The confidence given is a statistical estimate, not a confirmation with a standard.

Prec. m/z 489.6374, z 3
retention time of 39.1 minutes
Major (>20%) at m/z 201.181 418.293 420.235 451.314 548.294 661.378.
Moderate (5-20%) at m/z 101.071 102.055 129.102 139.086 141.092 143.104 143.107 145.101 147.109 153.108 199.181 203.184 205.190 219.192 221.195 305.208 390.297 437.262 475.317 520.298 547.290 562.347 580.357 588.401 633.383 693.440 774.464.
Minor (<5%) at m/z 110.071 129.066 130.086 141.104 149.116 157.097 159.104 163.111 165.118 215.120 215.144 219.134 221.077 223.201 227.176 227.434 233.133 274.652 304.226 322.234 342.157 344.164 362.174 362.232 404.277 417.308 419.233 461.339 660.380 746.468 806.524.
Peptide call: [+304.2054]-DQILLEK[+304.2054] - 0.50; else [+304.2054]-DQLLLEK[+304.2054] - 0.50
I/L variants: identical fragment masses.
Precursor neutral mass: 1465.890 Da
Peak annotations for the leading candidate:
* 101.071 = Q immonium
* 102.055 = E immonium
* 199.181 = IL-CO internal
* 227.176 = IL internal
* 305.208 = intact tag
* 420.235 = b1
* 451.314 = y1
* 520.298 = a2
* 548.294 = b2
* 562.347 = y2-H2O
* 580.357 = y2
* 633.383 = a3
* 661.378 = b3
* 693.440 = y3
* 746.468 = a4
* 774.464 = b4
* 806.524 = y4

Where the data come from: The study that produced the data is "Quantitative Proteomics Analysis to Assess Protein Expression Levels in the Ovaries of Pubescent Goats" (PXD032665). Derived from Capra hircus. The protease here was trypsin. Measurements were performed with Q Exactive HF as the instrument.